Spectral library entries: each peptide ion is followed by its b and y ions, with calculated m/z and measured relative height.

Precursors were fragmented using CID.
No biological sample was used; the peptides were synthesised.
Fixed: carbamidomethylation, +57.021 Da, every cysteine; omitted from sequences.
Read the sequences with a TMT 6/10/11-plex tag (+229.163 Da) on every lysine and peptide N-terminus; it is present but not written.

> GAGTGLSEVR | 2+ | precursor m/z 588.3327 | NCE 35
175.119 | 13 = y1
274.187 | 41 = y2
287.192 | 9 = b1
330.687 | 9 = y6^2
358.229 | 8 = b2
403.230 | 2 = y3
415.250 | 5 = b3
490.262 | 5 = y4
516.298 | 10 = b4
573.319 | 26 = b5
603.346 | 2 = y5
660.367 | 9 = y6
686.403 | 31 = b6
761.415 | 5 = y7
773.435 | 17 = b7
818.437 | 18 = y8
889.474 | 9 = y9
902.478 | 100 = b8
1001.547 | 42 = b9

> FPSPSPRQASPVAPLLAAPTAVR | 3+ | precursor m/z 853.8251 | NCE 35
377.239 | 13 = b1
499.785 | 2 = b7^2
504.814 | 1 = y10^2
543.325 | 4 = y5
561.323 | 2 = b3
614.362 | 3 = y6
642.849 | 4 = b10^2
685.399 | 8 = y7
740.909 | 8 = b12^2
745.408 | 3 = b5
776.428 | 17 = b13^2
798.483 | 5 = y8
824.954 | 3 = b14^2
881.496 | 6 = b15^2
908.034 | 2 = y18^2
911.567 | 2 = y9
938.038 | 10 = b16^2
973.557 | 8 = b17^2
1000.076 | 2 = y20^2
1008.620 | 21 = y10
1043.592 | 1 = y21^2
1079.657 | 4 = y11
1092.118 | 100 = y22^2
1108.125 | 1 = b20^2
1143.644 | 1 = b21^2
1178.726 | 1 = y12
1193.178 | 3 = b22^2
1275.778 | 4 = y13
1284.690 | 1 = b10
1362.810 | 1 = y14
1433.848 | 1 = y15
1551.848 | 3 = b13

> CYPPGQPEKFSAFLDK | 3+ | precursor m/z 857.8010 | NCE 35
376.276 | 100 = y1
390.201 | 34 = b1
455.266 | 1 = y6^2
491.303 | 9 = y2
528.800 | 3 = y7^2
553.264 | 53 = b2
604.387 | 10 = y3
650.317 | 7 = b3
707.429 | 27 = y8^2
747.370 | 6 = b4
751.455 | 21 = y4
758.405 | 36 = b9^2
771.950 | 9 = y9^2
804.391 | 14 = b5
820.477 | 97 = y10^2
822.492 | 31 = y5
831.939 | 27 = b10^2
875.455 | 19 = b11^2
884.506 | 4 = y11^2
909.524 | 21 = y6
910.974 | 23 = b12^2
913.017 | 17 = y12^2
932.450 | 31 = b6
961.543 | 16 = y13^2
984.508 | 21 = b13^2
1010.069 | 79 = y14^2
1029.503 | 1 = b7
1041.050 | 10 = b14^2
1056.593 | 16 = y7
1091.601 | 41 = y15^2
1098.564 | 100 = b15^2
1158.545 | 11 = b8
1413.851 | 6 = y8
1542.893 | 1 = y9
1639.946 | 7 = y10

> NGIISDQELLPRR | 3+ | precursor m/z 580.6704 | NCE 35
175.119 | 7 = y1
214.640 | 4 = y3^2
271.182 | 3 = y4^2
327.724 | 21 = y5^2
331.220 | 3 = y2
344.213 | 4 = b1
392.245 | 3 = y6^2
401.235 | 5 = b2
428.273 | 24 = y3
456.275 | 100 = y7^2
514.319 | 29 = b3
541.357 | 12 = y4
557.304 | 5 = y9^2
613.846 | 4 = y10^2
627.403 | 28 = b4
654.441 | 7 = y5
670.388 | 5 = y11^2
698.899 | 11 = y12^2
714.435 | 11 = b5
783.484 | 41 = y6
829.462 | 68 = b6
911.542 | 3 = y7
957.520 | 4 = b7
1086.563 | 10 = b8
1199.647 | 3 = b9
1312.731 | 3 = b10

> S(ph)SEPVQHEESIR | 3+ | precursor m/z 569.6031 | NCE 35
175.119 | 6 = y1
288.203 | 2 = y2
375.235 | 8 = y3
385.693 | 33 = y6^2
397.169 | 5 = b1
449.723 | 3 = y7^2
484.201 | 6 = b2
499.257 | 7 = y8^2
504.278 | 24 = y4
537.745 | 100 = b7^2
547.783 | 71 = y9^2
602.266 | 12 = b8^2
612.304 | 6 = y10^2
613.243 | 57 = b3
633.320 | 36 = y5
655.820 | 8 = y11^2
666.787 | 11 = b9^2
710.296 | 6 = b4
766.845 | 4 = b11^2
770.379 | 44 = y6
809.364 | 18 = b5
898.438 | 14 = y7
937.423 | 13 = b6
997.506 | 1 = y8